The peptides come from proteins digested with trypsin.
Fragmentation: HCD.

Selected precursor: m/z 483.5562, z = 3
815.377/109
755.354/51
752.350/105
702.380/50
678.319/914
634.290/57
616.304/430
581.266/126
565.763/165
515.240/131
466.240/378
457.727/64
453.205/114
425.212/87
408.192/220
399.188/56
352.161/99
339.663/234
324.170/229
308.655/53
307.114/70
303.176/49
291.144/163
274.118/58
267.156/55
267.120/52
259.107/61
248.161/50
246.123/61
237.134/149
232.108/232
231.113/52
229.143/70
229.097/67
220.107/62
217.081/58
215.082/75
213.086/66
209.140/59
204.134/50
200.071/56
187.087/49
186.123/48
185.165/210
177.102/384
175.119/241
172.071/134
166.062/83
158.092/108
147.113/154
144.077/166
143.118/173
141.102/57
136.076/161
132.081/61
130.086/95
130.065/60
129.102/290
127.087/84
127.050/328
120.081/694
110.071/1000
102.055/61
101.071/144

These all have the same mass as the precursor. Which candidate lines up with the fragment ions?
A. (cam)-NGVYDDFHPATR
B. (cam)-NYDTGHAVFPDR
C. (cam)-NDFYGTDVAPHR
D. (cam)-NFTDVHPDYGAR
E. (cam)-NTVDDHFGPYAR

(cam)-NFTDVHPDYGAR (D). Totals of matched b and y ions: 3 for A, 2 for B, 2 for C, 12 for D and 2 for E.

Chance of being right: 0.90
Explained peaks: 110.071 is imm(H) | 120.081 is imm(F) | 136.076 is imm(Y) | 144.077 is a1 | 158.092 is y1-NH3 | 172.071 is b1 | 175.119 is y1 | 209.140 is int. VH-CO | 213.086 is int. PD | 217.081 is int. TD | 237.134 is int. VH | 291.144 is a2 | 303.176 is y3 | 339.663 is y6 2+ | 352.161 is int. DVH | 399.188 is y7-H2O 2+ | 408.192 is y7 2+ | 453.205 is int. TDVH | 457.727 is y8 2+ | 466.240 is y4 | 515.240 is y9 2+ | 565.763 is y10 2+ | 581.266 is y5 | 678.319 is y6 | 815.377 is y7